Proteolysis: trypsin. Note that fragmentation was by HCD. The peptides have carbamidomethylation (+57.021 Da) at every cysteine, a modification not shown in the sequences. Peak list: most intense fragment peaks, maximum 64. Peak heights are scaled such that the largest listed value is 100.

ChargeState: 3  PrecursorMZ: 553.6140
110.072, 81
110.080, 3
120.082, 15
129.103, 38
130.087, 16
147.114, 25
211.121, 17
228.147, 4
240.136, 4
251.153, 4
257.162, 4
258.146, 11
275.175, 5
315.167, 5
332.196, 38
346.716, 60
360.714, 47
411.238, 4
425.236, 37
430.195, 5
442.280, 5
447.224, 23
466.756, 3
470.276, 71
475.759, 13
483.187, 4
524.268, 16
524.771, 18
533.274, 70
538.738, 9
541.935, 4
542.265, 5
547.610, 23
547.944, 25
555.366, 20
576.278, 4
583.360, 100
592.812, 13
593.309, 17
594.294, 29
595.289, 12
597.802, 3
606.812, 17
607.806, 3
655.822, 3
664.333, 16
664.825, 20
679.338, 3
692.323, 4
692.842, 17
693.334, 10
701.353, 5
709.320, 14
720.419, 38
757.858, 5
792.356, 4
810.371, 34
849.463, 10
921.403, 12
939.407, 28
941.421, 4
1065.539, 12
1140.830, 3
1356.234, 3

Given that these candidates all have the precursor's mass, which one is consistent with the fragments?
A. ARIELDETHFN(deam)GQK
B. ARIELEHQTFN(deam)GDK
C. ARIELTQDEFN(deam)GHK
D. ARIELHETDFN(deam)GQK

D, which is ARIELHETDFN(deam)GQK.

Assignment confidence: firm, 99%
Annotated peaks:
147.11 y1
275.18 y2
332.20 y3
447.22 y4
594.29 y5
709.32 y6
810.37 y7
939.41 y8
538.74 y9++
228.15 b2
470.28 b4
583.36 b5
720.42 b6
360.71 b6++
849.46 b7
425.24 b7++
475.76 b8++
1065.54 b9
533.27 b9++
606.81 b10++
129.10 y1-H2O
130.09 y1-NH3
257.16 y2-H2O
258.15 y2-NH3
315.17 y3-NH3
430.20 y4-NH3
792.36 y7-H2O
921.40 y8-H2O
211.12 b2-NH3
466.76 b8-H2O++
524.27 b9-H2O++
597.80 b10-H2O++
442.28 a4
555.37 a5
547.61 precursor-H2O+++
547.94 precursor-NH3+++
251.15 int LH
483.19 int HETD
110.07 immonium H
120.08 immonium F
524.77 b9-H2O++ isotope